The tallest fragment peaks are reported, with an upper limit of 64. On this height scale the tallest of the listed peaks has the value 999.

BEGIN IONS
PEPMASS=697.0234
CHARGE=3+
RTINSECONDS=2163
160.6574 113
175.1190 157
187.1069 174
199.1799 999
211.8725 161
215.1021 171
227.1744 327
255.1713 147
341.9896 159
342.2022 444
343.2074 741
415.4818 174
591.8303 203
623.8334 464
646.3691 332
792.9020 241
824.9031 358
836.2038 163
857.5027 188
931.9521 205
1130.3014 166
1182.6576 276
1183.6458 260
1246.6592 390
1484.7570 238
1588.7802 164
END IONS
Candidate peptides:
#1 IIDVTGDEPVEM[Oxidation]KGFVPAR - 0.90
Elemental formula: C92H149N23O30S; Explained intensity: 76%; Cleavages seen: 7 of 18; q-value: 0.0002; From protein: 2,3,4,5-tetrahydropyridine-2,6-dicarboxylate N-succinyltransferase (Fjoh_2524, A5FGW7); Residues: 204-222
Ions assigned: 175.1190 = y1, 187.1069 = int. DV-28, 199.1799 = a2, 215.1021 = int. DV, 227.1744 = b2, 342.2022 = b3, 343.2074 = y3, 591.8303 = y11-64(2+), 623.8334 = y11(2+), 646.3691 = y6, 792.9020 = y15-64(2+), 824.9031 = y15(2+), 857.5027 = y8-64, 931.9521 = y17(2+), 1182.6576 = y11-64, 1246.6592 = y11

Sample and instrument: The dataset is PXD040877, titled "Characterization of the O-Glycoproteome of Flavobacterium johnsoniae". The sample material stems from Flavobacterium johnsoniae UW101. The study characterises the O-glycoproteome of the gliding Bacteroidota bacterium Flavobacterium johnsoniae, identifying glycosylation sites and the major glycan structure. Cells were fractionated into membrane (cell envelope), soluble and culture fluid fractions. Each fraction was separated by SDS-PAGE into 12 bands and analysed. Proteolysis was carried out with trypsin. Acquired on Orbitrap Fusion Lumos.